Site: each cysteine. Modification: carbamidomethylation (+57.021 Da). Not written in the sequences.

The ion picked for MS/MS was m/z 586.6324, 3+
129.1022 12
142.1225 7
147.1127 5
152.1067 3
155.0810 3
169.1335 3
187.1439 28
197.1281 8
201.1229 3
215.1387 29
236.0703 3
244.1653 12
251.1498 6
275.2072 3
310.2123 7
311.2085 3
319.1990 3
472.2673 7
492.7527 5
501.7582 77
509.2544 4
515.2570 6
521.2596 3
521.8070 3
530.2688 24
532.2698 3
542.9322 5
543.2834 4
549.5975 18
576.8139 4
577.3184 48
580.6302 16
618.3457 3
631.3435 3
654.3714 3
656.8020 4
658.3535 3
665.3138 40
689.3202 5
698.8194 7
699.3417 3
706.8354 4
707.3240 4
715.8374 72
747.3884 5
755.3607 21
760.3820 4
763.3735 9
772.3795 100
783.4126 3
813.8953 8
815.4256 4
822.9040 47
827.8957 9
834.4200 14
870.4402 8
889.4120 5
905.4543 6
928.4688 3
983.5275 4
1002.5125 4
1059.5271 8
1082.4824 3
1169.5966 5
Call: LTLTCGELSENQHKK
Estimated confidence: firm, 99%
Modified residues: only the fixed ones
Chemical formula: C73H124N22O26S
Precursor error: -1.4 ppm
Peak identities: [(129.10, "y1-H2O"), (147.11, "y1"), (187.14, "a2"), (197.13, "b2-H2O"), (201.12, "internal-LS"), (215.14, "b2"), (275.21, "y2"), (310.21, "b3-H2O"), (515.26, "y13 3+"), (580.63, "prec-H2O 3+"), (654.37, "y5"), (656.80, "y11-NH3 2+"), (665.31, "y11 2+"), (706.84, "y12-H2O 2+"), (707.32, "y12-NH3 2+"), (715.84, "y12 2+"), (763.37, "y13-H2O 2+"), (772.38, "y13 2+"), (783.41, "y6"), (813.90, "y14-H2O 2+"), (822.90, "y14 2+"), (870.44, "y7"), (983.53, "y8"), (1169.60, "y10")]

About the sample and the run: The sample: run type: standard. Fragmentation technique: HCD. Origin: chemical peptide synthesis.